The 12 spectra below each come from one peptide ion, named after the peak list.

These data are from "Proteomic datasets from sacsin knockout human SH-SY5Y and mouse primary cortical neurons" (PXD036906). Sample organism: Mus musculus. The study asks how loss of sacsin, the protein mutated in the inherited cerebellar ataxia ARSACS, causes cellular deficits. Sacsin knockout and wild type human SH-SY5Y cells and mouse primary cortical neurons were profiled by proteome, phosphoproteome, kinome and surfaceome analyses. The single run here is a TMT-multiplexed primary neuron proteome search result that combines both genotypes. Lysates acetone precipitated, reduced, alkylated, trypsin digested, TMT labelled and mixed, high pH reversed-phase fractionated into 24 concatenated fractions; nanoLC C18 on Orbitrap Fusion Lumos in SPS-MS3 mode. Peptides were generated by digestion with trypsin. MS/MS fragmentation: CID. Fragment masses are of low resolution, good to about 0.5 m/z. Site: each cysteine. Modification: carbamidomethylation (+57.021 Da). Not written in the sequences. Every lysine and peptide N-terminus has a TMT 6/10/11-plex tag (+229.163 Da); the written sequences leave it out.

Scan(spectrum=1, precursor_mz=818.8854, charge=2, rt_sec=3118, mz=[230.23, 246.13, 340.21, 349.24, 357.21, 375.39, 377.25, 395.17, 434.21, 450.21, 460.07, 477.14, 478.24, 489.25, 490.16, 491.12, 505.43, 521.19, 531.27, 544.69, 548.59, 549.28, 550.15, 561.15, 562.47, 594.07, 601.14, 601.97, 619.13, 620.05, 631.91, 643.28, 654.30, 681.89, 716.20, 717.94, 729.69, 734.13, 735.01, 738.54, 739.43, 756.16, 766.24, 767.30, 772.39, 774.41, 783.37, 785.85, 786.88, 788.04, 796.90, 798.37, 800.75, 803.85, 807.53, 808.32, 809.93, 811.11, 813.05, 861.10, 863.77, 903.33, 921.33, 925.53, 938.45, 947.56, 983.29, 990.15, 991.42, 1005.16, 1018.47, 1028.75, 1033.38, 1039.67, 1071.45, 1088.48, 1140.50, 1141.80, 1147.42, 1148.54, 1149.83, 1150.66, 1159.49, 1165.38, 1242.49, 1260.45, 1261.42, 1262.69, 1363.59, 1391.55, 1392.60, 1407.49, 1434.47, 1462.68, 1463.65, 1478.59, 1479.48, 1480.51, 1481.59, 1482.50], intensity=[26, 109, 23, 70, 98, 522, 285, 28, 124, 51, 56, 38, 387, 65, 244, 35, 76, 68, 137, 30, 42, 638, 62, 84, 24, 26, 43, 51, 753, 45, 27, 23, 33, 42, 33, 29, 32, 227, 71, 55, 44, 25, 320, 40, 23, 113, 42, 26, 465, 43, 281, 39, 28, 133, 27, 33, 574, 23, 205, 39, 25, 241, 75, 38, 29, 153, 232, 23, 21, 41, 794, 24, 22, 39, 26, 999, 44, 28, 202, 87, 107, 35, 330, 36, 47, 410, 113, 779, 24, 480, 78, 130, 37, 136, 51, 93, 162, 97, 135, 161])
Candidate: FTAPQEDEDEAR
Reliability: 0.99
Other contenders: none close
Protein match: Microtubule-associated serine/threonine-protein kinase 1 (Mast1, Q9R1L5) | Neutral mass: 1635.756 Da
Marked peaks:
y2+	246.13
a1+	349.24
y3-H2O+	357.21
y3+	375.39
b1+	377.25
a2+	450.21
b2+	478.24
y4+	490.16
y4+ M+1	491.12
a3+	521.19
b3-H2O+	531.27
y9++	544.69
b3+	549.28
b3+ M+1	550.15
y5-H2O+	601.14
y5+	619.13
y5+ M+1	620.05
y6-H2O+	716.20
y6+	734.13
y6+ M+1	735.01
b5+	774.41
parent-H2O++	809.93
b6+	903.33
y8+	991.42
b7+	1018.47
y9-NH3+	1071.45
y9+	1088.48
b8+	1147.42
b8+ M+1	1148.54
y10+	1159.49
y11-H2O+	1242.49
y11+	1260.45
y11+ M+1	1261.42
b9+	1262.69
a10+	1363.59
b10+	1391.55
b10+ M+1	1392.60
b11+	1462.68
b11+ M+1	1463.65

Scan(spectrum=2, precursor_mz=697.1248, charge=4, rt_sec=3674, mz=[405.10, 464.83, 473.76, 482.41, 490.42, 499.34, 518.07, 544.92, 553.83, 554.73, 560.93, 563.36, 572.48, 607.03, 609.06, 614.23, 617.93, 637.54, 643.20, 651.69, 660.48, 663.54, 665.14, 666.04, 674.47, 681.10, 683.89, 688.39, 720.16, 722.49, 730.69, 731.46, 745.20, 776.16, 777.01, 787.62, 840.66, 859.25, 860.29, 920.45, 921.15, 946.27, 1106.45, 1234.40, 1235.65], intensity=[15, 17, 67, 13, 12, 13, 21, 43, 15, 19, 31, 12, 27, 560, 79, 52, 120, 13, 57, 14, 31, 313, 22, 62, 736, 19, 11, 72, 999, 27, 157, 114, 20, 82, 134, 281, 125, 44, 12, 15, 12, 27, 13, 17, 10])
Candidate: NTNDANSCQIIIPQNQVNRK
Reliability: 0.90
Other contenders: none close
Neutral mass: 2784.470 Da
Marked peaks:
y11+++	518.07
y8++	607.03
y13+++	614.23
b9++	617.93
y14+++	643.20
y9++	663.54
b10-H2O++	665.14
b10++	674.47
y10++	720.16
b11++	730.69
b5+	745.20
y11++	776.16
b12++	787.62
y12++	840.66
b6+	859.25
b6+ M+1	860.29
b7+	946.27

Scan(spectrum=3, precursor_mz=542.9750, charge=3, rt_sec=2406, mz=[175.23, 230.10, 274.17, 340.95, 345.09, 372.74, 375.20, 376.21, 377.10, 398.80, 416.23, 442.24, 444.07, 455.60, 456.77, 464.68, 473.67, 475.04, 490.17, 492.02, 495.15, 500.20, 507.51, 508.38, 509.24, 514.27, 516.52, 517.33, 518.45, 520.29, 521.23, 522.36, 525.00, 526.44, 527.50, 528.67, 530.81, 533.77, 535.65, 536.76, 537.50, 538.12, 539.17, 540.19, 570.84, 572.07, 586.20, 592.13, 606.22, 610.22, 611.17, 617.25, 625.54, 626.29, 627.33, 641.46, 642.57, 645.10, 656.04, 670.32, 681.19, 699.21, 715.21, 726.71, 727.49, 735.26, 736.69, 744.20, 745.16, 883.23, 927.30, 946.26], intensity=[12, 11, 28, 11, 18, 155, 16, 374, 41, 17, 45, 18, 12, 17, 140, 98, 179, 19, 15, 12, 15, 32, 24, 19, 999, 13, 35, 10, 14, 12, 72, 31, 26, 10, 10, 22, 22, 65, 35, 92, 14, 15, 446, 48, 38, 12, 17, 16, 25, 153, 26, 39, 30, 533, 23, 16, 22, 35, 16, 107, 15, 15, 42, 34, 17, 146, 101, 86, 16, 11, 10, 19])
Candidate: STQVVSDAAYK
Reliability: 0.99
Other contenders: none close
Protein match: LIM zinc-binding domain-containing Nebulette (Nebl, Q9DC07) | Neutral mass: 1625.903 Da
Marked peaks:
b5++	372.74
y1+	376.21
y1+ M+1	377.10
b6++	416.23
b7-H2O++	464.68
b7++	473.67
b8-H2O++	500.20
b8++	509.24
y2-H2O+	521.23
y2-H2O+ M+1	522.36
b9-H2O++	535.65
y2+	539.17
y2+ M+1	540.19
y3+	610.22
y3+ M+1	611.17
b10++	626.29
b4+	645.10
b5+	744.20
b5+ M+1	745.16

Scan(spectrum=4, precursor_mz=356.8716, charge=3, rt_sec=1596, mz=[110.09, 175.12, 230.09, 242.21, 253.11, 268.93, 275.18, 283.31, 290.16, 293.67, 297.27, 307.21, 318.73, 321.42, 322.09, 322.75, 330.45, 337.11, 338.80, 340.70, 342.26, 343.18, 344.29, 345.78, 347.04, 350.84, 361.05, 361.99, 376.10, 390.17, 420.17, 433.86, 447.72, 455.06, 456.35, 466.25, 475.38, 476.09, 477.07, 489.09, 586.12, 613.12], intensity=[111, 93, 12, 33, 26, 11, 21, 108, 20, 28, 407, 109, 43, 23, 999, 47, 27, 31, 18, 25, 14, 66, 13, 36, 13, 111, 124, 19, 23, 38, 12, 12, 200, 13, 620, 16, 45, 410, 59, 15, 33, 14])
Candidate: ILHDADR
Reliability: 0.99
Other contenders: none close
Protein match: Phosphatidylinositol 4-kinase alpha (Pi4ka, E9Q3L2) | Neutral mass: 1067.593 Da
Marked peaks:
imm(H)	110.09
y1+	175.12
y2+	290.16
b3++	297.27
y5++	307.21
parent-H2O+++	350.84
y3+	361.05
y3+ M+1	361.99
b5++	390.17
b6++	447.72
b2+	456.35
y4+	476.09
y4+ M+1	477.07

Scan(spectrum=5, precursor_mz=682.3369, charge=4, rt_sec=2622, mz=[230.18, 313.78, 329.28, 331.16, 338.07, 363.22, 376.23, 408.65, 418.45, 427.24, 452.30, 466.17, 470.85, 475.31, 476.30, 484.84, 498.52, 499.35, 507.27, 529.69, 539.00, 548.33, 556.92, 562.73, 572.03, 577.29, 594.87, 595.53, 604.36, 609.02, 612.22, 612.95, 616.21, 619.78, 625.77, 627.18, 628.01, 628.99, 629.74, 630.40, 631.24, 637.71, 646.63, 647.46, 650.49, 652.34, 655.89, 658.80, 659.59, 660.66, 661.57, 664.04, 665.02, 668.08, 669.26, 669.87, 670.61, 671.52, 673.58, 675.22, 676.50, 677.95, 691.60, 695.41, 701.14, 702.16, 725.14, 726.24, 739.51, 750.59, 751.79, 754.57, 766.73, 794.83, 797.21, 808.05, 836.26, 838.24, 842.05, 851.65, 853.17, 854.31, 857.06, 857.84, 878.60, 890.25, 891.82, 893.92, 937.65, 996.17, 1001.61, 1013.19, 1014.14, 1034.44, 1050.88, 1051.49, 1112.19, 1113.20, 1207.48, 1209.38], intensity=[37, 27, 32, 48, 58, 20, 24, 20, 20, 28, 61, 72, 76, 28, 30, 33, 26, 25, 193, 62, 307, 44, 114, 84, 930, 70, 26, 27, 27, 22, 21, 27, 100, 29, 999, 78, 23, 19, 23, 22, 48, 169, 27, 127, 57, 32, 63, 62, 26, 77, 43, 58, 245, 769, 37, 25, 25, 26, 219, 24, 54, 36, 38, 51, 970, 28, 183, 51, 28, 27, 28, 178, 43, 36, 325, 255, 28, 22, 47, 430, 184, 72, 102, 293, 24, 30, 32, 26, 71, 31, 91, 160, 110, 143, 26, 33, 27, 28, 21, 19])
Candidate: DTHKPGEMPYVCQVCQYR
Reliability: 0.99
Other contenders: none close
Protein match: Pogo transposable element with ZNF domain (Pogz, Q8BZH4) | Neutral mass: 2725.318 Da
Marked peaks:
y2+	338.07
y3+	466.17
y7++	507.27
b10+++	539.00
y8++	556.92
b11+++	572.03
y4+ or b12+++	625.77
b13+++	668.08
b14+++	701.14
y5+	725.14
b15+++	754.57
b16+++	797.21
b17+++	851.65
y6+	853.17
y6+ M+1	854.31
b11++	857.84
b13++	1001.61
y7+	1013.19
y7+ M+1	1014.14
y8+	1112.19

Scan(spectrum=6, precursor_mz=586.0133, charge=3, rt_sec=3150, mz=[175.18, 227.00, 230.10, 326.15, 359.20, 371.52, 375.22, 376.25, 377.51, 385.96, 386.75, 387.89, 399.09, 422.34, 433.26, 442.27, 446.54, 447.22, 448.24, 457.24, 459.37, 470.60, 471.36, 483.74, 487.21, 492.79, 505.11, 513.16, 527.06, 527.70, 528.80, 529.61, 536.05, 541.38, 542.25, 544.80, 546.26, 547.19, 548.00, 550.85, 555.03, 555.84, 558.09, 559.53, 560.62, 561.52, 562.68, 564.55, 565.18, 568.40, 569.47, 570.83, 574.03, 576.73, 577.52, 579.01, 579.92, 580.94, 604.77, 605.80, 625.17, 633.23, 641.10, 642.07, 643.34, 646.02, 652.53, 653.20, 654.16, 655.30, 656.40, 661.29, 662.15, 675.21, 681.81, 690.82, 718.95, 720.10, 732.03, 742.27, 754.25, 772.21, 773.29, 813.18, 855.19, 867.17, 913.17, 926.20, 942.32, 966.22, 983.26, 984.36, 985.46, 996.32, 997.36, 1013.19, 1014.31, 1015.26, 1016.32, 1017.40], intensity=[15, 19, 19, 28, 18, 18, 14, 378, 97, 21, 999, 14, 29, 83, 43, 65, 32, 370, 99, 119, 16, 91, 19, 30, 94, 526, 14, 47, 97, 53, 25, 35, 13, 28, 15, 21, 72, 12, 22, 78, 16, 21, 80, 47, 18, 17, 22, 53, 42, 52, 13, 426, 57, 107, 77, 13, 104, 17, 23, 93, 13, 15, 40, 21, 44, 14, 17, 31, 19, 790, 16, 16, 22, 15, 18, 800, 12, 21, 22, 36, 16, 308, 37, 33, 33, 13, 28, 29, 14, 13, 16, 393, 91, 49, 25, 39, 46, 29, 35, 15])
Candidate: VSAVPTEAPEVAK
Reliability: 0.99
Other contenders: none close
Protein match: Protein unc-13 homolog A (Unc13a, Q4KUS2) | Neutral mass: 1755.018 Da
Marked peaks:
y1+	376.25
y5++	386.75
y6++	422.34
y2+	447.22
y2+ M+1	448.24
b7++	457.24
b3+	487.21
b8++	492.79
y3+	546.26
y3+ M+1	547.19
y9-H2O++	576.73
parent-H2O+++	579.92
b10++	605.80
b11++	655.30
b12++	690.82
y5+	772.21
y5+ M+1	773.29
b8+	984.36
b8+ M+1	985.46

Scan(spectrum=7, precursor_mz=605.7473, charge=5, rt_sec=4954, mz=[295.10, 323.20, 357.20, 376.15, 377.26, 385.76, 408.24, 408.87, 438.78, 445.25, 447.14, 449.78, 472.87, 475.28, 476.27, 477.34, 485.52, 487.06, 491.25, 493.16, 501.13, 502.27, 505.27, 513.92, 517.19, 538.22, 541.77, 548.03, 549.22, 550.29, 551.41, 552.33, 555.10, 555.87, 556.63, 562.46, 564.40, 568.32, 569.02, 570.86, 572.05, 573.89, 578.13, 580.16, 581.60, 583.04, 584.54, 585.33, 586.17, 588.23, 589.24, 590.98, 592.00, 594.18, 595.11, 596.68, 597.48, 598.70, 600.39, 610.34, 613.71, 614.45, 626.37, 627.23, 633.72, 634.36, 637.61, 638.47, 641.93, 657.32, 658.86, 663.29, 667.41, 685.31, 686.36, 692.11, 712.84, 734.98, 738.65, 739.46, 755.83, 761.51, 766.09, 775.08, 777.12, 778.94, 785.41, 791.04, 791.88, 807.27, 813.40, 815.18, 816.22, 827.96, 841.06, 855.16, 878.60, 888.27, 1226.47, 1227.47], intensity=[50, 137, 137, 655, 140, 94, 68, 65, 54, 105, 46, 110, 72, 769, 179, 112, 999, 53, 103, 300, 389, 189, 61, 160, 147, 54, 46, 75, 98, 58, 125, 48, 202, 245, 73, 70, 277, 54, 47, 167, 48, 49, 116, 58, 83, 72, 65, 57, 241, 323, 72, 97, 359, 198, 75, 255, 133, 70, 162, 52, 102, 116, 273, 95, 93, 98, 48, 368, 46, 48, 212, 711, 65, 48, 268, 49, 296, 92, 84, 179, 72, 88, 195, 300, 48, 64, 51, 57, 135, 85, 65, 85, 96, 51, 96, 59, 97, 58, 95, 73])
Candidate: GAAAAAAGQAGTVPPGAPGAPPLPGMAIVK
Reliability: 0.90
Other contenders: none close
Protein match: Transcription intermediary factor 1-beta (Trim28, Q62318) | Neutral mass: 3023.700 Da
Marked peaks:
y1+	376.15
y1+ M+1	377.26
y2+	475.28
y2+ M+1	476.27
y3+	588.23
y3+ M+1	589.24
y10++	626.37
b16++	739.46
b17++	775.08
b13+	1226.47

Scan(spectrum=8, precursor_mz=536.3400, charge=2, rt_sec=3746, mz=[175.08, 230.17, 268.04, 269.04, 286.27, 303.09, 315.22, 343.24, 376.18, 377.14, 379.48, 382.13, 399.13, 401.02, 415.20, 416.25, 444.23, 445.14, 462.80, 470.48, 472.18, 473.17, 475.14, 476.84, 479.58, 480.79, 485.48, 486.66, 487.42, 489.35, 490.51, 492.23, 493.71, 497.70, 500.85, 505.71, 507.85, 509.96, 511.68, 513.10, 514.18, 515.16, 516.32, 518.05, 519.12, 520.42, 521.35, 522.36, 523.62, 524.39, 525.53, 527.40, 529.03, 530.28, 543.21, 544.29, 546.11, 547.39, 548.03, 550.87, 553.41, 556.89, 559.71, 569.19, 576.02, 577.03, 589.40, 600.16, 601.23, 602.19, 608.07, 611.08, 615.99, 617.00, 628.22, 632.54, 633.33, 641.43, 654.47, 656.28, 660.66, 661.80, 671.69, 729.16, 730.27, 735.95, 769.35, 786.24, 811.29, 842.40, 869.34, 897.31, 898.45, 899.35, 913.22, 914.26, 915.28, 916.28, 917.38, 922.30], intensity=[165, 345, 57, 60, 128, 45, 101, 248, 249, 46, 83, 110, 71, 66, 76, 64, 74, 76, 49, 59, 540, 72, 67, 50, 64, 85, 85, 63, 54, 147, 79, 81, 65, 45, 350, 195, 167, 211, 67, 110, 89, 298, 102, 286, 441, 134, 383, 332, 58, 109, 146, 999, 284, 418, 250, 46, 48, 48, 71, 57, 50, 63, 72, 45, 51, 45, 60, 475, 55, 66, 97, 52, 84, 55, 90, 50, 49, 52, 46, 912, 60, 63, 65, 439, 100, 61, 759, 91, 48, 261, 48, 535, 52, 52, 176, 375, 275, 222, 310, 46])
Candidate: LEALLQR
Reliability: 0.95
Other contenders: none close
Neutral mass: 1070.665 Da
Marked peaks:
y1+	175.08
y2+	303.09
a1+	315.22
b1+	343.24
y3-NH3+	399.13
a2+	444.23
b2+	472.18
b2+ M+1	473.17
a3+	515.16
parent-H2O++	527.40
y4+	529.03
b3+	543.21
b3+ M+1	544.29
y5+	600.16
y5+ M+1	601.23
b4+	656.28
y6+	729.16
y6+ M+1	730.27
b5+	769.35
b6+	897.31
b6+ M+1	898.45

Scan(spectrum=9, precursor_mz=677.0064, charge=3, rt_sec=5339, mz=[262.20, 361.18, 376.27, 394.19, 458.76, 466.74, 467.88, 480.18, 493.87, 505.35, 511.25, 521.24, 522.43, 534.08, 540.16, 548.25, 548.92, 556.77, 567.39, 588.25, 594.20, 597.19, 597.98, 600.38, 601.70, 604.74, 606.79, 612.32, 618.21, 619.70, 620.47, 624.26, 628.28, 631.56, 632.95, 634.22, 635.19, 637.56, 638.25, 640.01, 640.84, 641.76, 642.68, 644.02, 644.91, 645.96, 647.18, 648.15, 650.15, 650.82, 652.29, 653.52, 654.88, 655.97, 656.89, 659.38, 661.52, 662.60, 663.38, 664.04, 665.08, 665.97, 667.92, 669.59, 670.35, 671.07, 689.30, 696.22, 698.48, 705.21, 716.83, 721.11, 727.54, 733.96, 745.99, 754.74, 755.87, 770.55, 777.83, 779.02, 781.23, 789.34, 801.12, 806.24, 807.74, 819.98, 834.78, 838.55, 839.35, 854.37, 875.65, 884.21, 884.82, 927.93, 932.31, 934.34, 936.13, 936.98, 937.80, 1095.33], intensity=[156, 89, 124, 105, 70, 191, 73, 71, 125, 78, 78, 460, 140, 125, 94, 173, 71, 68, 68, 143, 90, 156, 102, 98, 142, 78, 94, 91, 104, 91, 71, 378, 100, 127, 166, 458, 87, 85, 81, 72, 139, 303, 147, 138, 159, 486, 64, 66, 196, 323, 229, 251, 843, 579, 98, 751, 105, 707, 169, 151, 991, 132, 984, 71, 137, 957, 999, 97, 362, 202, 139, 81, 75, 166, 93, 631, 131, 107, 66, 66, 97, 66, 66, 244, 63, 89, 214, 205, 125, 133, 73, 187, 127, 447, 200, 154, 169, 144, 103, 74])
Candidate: VCVTQDYQTALCVSR
Reliability: 0.99
Other contenders: none close
Protein match: Testican-1 (Spock1, Q62288) | Neutral mass: 2027.997 Da
Marked peaks:
y3+	361.18
y8-H2O++	458.76
y4+	521.24
y4+ M+1	522.43
b7++	548.25
b3+	588.25
y10++	606.79
b8++	612.32
y5+	634.22
y5+ M+1	635.19
b9++	662.60
b4+	689.30
b10++	698.48
y6+	705.21
b11++	754.74
y7+	806.24
b12++	834.78
b14++	927.93
b6+	932.31
y8+	934.34
b7+	1095.33

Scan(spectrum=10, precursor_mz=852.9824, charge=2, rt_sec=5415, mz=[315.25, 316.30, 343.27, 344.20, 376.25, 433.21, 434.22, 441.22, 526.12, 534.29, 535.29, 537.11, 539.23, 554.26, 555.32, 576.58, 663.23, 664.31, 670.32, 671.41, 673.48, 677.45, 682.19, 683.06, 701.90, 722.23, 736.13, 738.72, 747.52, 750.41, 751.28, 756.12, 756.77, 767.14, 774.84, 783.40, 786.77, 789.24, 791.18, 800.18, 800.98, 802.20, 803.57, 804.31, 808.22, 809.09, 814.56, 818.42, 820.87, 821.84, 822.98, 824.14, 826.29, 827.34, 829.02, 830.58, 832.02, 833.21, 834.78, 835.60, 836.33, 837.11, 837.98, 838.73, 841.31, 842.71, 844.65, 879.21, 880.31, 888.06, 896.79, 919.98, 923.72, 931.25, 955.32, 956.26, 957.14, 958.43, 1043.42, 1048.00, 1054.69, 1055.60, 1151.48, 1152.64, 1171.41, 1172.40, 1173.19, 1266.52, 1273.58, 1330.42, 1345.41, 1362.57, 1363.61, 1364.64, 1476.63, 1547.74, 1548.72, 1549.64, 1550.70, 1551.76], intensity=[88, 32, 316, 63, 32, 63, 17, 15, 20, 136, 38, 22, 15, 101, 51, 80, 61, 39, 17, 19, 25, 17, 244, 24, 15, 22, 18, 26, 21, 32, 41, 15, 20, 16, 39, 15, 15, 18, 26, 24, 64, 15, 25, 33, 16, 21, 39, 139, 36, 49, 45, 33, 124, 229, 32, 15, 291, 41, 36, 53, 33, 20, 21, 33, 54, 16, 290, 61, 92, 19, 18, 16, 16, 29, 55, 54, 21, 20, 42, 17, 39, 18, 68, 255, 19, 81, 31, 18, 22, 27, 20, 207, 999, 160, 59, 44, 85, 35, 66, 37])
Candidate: LPNPVEYETGK
Reliability: 0.99
Other contenders: none close
Protein match: BMP/retinoic acid-inducible neural-specific protein 2 (Brinp2, Q6DFY8) | Neutral mass: 1703.950 Da
Marked peaks:
a1+	315.25
b1+	343.27
y1+	376.25
y2+	433.21
y2+ M+1	434.22
y3+	534.29
y3+ M+1	535.29
b3-NH3+	537.11
b3+	554.26
y8++	576.58
y4+	663.23
y10++	682.19
b5+	750.41
y5+	826.29
y6+	955.32
y8+	1151.48
y10+	1362.57

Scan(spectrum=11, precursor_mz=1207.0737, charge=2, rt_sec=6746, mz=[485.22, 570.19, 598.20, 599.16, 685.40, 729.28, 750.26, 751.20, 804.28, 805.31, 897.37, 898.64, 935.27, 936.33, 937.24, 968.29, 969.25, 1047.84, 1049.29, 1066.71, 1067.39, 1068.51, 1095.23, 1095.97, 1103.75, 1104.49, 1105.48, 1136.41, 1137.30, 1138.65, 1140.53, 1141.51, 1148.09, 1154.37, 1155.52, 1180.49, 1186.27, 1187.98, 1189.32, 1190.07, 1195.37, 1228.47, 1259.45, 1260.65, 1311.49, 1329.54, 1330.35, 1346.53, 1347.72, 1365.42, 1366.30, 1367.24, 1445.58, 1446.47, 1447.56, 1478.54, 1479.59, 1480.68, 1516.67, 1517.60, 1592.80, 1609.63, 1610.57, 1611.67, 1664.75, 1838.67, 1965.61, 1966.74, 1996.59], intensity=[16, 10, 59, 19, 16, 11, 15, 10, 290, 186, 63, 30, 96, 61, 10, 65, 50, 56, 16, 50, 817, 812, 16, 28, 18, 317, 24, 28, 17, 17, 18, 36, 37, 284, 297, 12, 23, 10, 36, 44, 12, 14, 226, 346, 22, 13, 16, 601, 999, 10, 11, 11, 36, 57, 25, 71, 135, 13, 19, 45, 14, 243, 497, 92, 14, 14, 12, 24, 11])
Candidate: STGCDFAVSPNLMPMQQIST
Reliability: 0.90
Other contenders: none close
Protein match: Succinyl-CoA:3-ketoacid coenzyme A transferase 1, mitochondrial (Oxct1, Q9D0K2) | Neutral mass: 2412.133 Da
Marked peaks:
y7+	804.28
y7+ M+1	805.31
b6+	897.37
y8+	935.27
y8+ M+1	936.33
b7+	968.29
b7+ M+1	969.25
b8+	1067.39
b9-H2O+	1136.41
b9-H2O+ M+1	1137.30
b9+	1154.37
y11+	1259.45
y12+	1346.53
y13+	1445.58
b12+	1478.54
b13+	1609.63

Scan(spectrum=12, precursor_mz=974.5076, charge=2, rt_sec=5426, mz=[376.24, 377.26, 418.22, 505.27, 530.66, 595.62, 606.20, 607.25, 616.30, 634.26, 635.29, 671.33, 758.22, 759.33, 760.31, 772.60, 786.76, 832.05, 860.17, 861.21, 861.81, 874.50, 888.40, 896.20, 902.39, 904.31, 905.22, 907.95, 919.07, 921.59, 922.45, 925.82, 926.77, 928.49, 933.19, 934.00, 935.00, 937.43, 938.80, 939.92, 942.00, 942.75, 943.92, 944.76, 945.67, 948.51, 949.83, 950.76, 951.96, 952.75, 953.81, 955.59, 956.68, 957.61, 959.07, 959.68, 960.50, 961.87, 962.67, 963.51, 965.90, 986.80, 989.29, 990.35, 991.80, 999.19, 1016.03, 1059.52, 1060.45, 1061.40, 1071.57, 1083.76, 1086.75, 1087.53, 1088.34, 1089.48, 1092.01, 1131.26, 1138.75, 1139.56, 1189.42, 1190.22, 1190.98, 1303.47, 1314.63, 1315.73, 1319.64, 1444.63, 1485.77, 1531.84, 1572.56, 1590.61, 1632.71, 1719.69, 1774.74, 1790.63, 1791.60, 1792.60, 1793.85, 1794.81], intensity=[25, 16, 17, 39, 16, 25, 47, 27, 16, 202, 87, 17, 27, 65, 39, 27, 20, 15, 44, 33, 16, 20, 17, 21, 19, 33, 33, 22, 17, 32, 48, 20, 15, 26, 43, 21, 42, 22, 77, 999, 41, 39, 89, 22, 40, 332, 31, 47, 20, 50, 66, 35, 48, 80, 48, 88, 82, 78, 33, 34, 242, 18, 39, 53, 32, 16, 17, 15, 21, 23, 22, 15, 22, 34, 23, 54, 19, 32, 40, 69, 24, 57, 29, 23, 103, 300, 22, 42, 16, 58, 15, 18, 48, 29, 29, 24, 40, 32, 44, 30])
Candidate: STSEPEEAELSLSLAR
Reliability: 0.90
Other contenders: none close
Protein match: LysM and putative peptidoglycan-binding domain-containing protein 2 (Lysmd2, Q9D7V2) | Neutral mass: 1947.001 Da
Marked peaks:
b3+	505.27
a4+	606.20
b4+	634.26
b4+ M+1	635.29
y7+	759.33
y7+ M+1	760.31
y9+	959.68
b7+	989.29
b8+	1060.45
y10-NH3+	1071.57
b9+	1189.42
y12+	1314.63